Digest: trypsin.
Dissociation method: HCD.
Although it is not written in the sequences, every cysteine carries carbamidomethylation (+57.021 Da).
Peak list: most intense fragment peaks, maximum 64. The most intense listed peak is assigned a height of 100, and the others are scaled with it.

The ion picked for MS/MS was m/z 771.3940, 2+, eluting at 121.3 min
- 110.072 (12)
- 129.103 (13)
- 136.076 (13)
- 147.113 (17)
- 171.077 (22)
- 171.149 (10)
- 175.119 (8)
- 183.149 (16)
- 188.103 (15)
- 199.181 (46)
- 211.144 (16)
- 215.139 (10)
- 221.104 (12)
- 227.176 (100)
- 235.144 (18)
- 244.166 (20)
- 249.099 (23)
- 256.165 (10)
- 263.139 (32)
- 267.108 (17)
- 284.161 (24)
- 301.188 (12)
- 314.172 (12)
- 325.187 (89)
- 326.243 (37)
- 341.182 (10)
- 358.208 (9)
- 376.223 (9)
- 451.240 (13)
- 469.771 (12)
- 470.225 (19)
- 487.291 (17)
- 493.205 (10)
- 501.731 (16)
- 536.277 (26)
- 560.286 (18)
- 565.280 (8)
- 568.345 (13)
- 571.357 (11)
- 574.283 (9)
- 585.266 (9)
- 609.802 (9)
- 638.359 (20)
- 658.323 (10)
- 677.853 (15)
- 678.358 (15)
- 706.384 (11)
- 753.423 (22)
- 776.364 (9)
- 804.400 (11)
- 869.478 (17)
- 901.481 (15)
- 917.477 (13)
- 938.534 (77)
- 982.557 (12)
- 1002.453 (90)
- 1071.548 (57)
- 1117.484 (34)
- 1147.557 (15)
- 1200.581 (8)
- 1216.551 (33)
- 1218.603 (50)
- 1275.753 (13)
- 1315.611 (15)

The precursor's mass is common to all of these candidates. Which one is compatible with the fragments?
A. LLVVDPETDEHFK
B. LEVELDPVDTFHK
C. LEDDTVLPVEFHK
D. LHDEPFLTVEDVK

Choice A, LLVVDPETDEHFK.

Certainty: 0.99
Fragment matches: 110.072 -> immonium H; 129.103 -> y(1)-H2O; 147.113 -> y(1); 199.181 -> a(2); 227.176 -> b(2); 314.172 -> int(VVD); 326.243 -> b(3); 501.731 -> y(8)^2+; 560.286 -> y(4); 776.364 -> y(6); 1002.453 -> y(8); 1117.484 -> y(9); 1216.551 -> y(10); 1315.611 -> y(11)